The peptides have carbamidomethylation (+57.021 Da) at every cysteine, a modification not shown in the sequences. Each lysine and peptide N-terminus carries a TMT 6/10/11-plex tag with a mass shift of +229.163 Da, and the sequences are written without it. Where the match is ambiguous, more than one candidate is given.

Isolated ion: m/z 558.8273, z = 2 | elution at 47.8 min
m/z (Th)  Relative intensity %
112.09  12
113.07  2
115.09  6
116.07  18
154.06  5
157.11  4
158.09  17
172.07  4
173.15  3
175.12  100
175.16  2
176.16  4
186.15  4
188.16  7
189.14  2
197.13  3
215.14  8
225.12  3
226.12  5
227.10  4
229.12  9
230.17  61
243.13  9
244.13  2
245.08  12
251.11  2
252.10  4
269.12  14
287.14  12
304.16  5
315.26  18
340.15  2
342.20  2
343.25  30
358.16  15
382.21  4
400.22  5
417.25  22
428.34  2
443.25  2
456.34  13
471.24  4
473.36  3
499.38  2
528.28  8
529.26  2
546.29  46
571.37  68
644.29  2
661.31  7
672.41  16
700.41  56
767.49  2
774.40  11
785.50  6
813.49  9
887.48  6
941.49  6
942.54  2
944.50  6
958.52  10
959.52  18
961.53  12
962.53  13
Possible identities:
* LLDELER (highly likely, 90%)
* IIDEIER (less likely, 10%)
The I/L forms fit the peaks equally well.
Mods: only the fixed ones
Precursor error: +1.0 ppm
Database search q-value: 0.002
Observed mass: 1115.640 Da
Fragment annotation (first sequence): R-NH3 immonium = 112.09, y1-H2O+ = 157.11, y1-NH3+ = 158.09, y1+ = 175.12, internal-EL-CO = 215.14, internal-EL-H2O = 225.12, internal-LD = 229.12, cleaved tag = 230.17, internal-EL = 243.13, internal-DE = 245.08, y2-NH3+ = 287.14, y2+ = 304.16, a1+ = 315.26, internal-LDE-H2O = 340.15, b1+ = 343.25, internal-LDE = 358.16, y3-NH3+ = 400.22, y3+ = 417.25, a2+ = 428.34, b2+ = 456.34, internal-LDEL = 471.24, y4-H2O+ = 528.28, y4-NH3+ = 529.26, y4+ = 546.29, b3+ = 571.37, y5-NH3+ = 644.29, y5+ = 661.31, a4+ = 672.41, b4+ = 700.41, y6+ = 774.40, a5+ = 785.50, b5+ = 813.49, b6+ = 942.54

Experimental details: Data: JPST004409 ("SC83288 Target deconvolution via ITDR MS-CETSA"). Biological source: Plasmodium falciparum. Target deconvolution of the antimalarial compound SC83288 in live Plasmodium falciparum using isothermal dose-response mass spectrometry cellular thermal shift assay (ITDR-MS-CETSA). Cells were treated with a 10-point drug concentration range plus DMSO, heated at one of four temperatures (37, 50, 55, 60 °C), and the dose series was multiplexed by TMT labelling and split into 20 high-pH fractions per temperature. Live parasite cells treated with SC83288 dose series or DMSO, heat challenged, soluble proteins digested, TMT labelled (DMSO TMT131, highest dose TMT126), pooled, high-pH reversed-phase fractionated into 20 fractions, analysed on Q Exactive. Recorded for this sample: run type: fraction series; material: live cells; treatment: SC83288 dose series and vehicle (DMSO); thermal challenge temperature: 37 °C; TMT channels: 10-point SC83288 concentration range and DMSO; fraction: 8. Proteolytic enzyme: trypsin. The measurements used Q Exactive as the mass spectrometer and HCD for fragmentation.